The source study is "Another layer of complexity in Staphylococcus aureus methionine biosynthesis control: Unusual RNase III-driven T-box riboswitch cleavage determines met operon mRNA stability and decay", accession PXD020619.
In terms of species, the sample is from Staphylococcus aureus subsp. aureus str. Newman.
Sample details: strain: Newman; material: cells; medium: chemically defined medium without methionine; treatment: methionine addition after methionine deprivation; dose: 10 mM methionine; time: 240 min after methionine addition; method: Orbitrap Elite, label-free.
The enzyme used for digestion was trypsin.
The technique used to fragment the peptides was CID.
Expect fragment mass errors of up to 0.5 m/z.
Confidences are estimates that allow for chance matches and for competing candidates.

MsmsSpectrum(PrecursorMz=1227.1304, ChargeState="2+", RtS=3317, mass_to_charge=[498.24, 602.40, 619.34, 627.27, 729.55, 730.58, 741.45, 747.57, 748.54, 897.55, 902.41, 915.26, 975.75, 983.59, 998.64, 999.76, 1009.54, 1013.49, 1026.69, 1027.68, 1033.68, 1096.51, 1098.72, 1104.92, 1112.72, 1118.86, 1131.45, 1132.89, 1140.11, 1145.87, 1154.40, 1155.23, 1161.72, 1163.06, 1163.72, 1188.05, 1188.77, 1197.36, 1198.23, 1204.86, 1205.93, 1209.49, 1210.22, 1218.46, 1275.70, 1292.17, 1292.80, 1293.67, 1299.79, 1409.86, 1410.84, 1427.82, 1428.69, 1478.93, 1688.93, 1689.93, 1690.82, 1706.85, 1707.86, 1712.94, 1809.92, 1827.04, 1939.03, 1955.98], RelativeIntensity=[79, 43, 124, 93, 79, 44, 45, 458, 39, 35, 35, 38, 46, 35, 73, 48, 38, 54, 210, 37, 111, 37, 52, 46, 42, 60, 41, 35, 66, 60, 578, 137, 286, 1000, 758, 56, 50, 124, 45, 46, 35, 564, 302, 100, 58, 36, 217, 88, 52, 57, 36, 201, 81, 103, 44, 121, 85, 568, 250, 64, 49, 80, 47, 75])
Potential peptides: {"RLVEENGVEHEGELDRYPLAK": "99%"}
Modifications: none
Chemical formula: C106H169N31O36
Calculated monoisotopic mass: 2452.2347 Da
Mass error: +4.7 ppm
Explained intensity: 59%
Cleavages seen: 10 of 20
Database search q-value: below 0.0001
Source protein: DNA-directed RNA polymerase subunit beta (rpoB, A6QEJ4)
Measured neutral mass: 2452.246 Da
Order not shown by the fragments: R1-E4, G7-V8, G12-E13, L14-D15, R16-A20
Labelled peaks: b10 1163.72, b20++ 1154.40, b15 1706.85, y6 747.57, y10 1161.72, b15 M+1 1707.86, b11 1292.80, b9 1026.69, y12 1427.82, b15-NH3 1689.93, b13 1478.93, p-H2O++ 1218.46, b5 627.27, b11 M+1 1293.67, b15-NH3 M+1 1690.82, y12 M+1 1428.69, y16 1827.04, y6-H2O 729.55, y17 1955.98, a9 998.64, y15 1712.94, b11-NH3 1275.70, y12-H2O 1409.86, y16-NH3 1809.92, y17-NH3 1939.03, y8 975.75, b6 741.45, b15-H2O 1688.93, y6 M+1 748.54, b9-NH3 1009.54, b9 M+1 1027.68, b8 897.55